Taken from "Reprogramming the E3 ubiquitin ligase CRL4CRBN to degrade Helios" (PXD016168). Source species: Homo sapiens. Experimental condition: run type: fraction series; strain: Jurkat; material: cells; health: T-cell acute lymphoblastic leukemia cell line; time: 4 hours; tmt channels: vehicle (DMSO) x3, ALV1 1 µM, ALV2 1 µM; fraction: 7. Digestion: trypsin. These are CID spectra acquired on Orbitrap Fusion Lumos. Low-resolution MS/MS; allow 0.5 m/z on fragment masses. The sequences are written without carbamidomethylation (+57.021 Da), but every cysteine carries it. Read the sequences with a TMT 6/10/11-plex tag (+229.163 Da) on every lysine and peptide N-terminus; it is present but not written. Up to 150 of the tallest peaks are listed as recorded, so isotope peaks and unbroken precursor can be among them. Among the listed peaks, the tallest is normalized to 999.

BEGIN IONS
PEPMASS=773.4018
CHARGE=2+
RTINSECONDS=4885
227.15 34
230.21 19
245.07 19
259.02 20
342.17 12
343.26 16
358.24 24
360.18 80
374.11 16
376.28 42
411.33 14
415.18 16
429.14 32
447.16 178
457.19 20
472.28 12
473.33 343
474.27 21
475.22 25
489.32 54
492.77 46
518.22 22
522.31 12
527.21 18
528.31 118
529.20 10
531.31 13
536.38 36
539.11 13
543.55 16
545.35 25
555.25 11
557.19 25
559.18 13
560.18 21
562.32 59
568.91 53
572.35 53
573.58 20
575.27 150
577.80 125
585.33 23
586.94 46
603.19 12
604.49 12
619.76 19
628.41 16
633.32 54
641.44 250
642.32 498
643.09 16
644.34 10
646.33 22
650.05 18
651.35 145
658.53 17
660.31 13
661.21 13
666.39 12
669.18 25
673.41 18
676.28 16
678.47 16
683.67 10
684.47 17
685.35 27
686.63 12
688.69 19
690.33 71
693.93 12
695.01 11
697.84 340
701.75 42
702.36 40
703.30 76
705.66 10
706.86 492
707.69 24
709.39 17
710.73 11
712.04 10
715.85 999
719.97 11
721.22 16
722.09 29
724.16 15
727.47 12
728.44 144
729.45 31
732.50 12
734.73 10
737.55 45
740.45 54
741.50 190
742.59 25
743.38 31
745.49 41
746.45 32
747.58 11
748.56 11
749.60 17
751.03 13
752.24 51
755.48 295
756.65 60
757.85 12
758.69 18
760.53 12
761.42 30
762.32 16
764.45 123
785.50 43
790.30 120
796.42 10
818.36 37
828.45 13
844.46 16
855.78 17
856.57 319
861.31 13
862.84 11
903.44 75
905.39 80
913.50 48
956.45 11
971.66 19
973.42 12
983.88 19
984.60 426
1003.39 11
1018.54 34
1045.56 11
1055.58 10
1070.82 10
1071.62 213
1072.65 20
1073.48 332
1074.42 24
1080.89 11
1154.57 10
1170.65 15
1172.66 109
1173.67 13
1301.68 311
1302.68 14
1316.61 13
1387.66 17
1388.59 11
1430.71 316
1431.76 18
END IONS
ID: QGLLSGAGASTEEP [99%]
Formula: C62[13C]4H109N16[15N]O25 | Intensity explained: 32% | Cleavages seen: 12 of 13 | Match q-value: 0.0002 | From protein: Protein spinster homolog 3 (SPNS3, Q6ZMD2) | Organism: Homo sapiens | Residues whose order the peaks leave open: G2-L3
Marked peaks: 984.60 b(9), 856.57 b(7), 1430.71 b(13), 1301.68 b(12), 641.44 b(4), 1071.62 b(10), 728.44 b(5), 764.45 parent-H2O++, 528.31 b(3), 1172.66 b(11), 905.39 y(10), 690.33 y(7), 562.32 y(5), 633.32 y(6), 913.50 b(8), 785.50 b(6), 818.36 y(9), 227.15 y(2)-H2O, 1018.54 y(11), 743.38 y(8)-H2O, 729.45 b(5) isotope, 761.42 y(8), 475.22 y(4), 358.24 b(1), 457.19 y(4)-H2O, 1072.65 b(10) isotope, 1431.76 b(13) isotope, 762.32 y(8) isotope, 1302.68 b(12) isotope, 1173.67 b(11) isotope, 529.20 b(3) isotope